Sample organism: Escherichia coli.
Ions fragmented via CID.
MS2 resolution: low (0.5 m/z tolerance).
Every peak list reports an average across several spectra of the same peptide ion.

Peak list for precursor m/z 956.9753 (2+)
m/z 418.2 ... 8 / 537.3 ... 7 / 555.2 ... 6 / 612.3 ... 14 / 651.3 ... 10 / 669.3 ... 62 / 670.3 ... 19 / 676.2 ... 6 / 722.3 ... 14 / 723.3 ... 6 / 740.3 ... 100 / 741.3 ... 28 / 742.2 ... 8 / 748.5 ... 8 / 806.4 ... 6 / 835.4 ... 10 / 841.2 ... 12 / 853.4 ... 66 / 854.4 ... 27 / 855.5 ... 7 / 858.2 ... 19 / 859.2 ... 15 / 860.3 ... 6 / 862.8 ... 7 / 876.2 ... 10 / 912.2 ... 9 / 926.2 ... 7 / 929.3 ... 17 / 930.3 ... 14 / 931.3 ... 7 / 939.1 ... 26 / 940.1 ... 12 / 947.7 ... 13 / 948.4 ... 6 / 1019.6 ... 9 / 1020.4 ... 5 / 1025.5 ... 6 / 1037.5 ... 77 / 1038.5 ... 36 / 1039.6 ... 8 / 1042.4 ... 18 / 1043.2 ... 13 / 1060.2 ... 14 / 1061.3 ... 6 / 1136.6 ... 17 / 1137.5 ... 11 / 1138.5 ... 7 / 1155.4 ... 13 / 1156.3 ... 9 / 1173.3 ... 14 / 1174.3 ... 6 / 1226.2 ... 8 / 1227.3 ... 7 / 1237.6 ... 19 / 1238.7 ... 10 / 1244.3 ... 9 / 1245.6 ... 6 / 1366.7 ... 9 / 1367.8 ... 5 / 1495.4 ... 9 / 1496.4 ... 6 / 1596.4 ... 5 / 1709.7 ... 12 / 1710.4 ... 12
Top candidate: GMNDEETVALIAGGHTLGK (prob. 99%)
Chemical formula: C80H133N23O29S; Bond coverage: 12 of 18; Source protein: Catalase-peroxidase (katG, P13029); Residues: 253-271; Order not fixed by the main ion series: G1-M2, N3-E5, A9-L10, T16-L17, G18-K19
Peak assignments: y4+ (418.2) | y5-H2O+ (537.3) | y5+ (555.2) | y6+ (612.3) | y7-H2O+ (651.3) | y7+ (669.3) | y7+ 13C (670.3) | b6+ (676.2) | y8-H2O+ (722.3) | y8+ (740.3) | y8+ 13C (741.3) | y15++ or b15++ (748.5) | y9-H2O+ (835.4) | y9+ (853.4) | y9+ 13C (854.4) | b8-H2O+ (858.2) | y17++ (862.8) | b8+ (876.2) | b9-H2O+ (929.3) | precursor-H2O++ (947.7) | y11-H2O+ (1019.6) | y11+ (1037.5) | y11+ 13C (1038.5) | b10-H2O+ (1042.4) | y12+ (1136.6) | y12+ 13C (1137.5) | b11-H2O+ (1155.4) | b11-H2O+ 13C (1156.3) | b11+ (1173.3) | b11+ 13C (1174.3) | y13+ (1237.6) | y13+ 13C (1238.7) | y14+ (1366.7) | y14+ 13C (1367.8) | b17+ (1709.7)